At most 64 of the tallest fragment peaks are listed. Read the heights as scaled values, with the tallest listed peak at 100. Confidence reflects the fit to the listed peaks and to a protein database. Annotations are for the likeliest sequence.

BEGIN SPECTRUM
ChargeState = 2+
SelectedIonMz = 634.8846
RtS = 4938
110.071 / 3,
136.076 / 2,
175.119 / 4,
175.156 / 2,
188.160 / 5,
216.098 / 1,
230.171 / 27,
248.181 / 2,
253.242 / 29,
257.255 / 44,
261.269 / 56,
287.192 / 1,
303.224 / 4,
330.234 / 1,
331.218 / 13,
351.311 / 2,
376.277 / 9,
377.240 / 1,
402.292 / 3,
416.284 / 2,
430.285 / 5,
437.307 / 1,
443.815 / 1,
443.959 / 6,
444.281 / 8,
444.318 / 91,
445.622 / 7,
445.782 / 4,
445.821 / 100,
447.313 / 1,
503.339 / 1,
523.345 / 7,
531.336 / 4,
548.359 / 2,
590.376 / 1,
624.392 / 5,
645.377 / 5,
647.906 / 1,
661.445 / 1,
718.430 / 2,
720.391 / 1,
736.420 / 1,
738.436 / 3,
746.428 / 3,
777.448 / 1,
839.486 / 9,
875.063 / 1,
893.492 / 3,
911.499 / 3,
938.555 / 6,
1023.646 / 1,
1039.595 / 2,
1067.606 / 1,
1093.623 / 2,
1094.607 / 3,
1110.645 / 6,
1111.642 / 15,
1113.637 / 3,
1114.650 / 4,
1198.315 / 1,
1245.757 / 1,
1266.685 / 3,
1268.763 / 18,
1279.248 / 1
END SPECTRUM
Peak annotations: 376.277 y1 +K(+229.16); 523.345 y2 +F; 624.392 y3 +T; 738.436 y4 +N; 839.486 y5 +T; 938.555 y6 +V; 331.218 b1 +(+229.16)-T; 430.285 b2 +V; 531.336 b3 +T; 645.377 b4 +N; 746.428 b5 +T; 893.492 b6 +F; 303.224 a1; 402.292 a2; 503.339 a3; 718.430 a5; 1268.763 precursor; 230.171 tag ion
Potential peptides:
  (+229.16)-TVTNTFK(+229.16) (prob. 90%)
Backbone bonds with an ion: 6 of 6
Measured neutral mass: 1267.755 Da

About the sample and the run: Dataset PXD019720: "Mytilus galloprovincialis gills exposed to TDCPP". The sample derives from Mytilus galloprovincialis. Sample details: run type: fraction series; material: gills; mixed conditions: control, solvent control (acetone) and TDCPP 10 µg/L at 7 and 28 days; extract: high pH reversed-phase peptide fraction; fraction: fraction 7. Proteins were proteolysed with trypsin. Data were collected on LTQ Orbitrap Elite.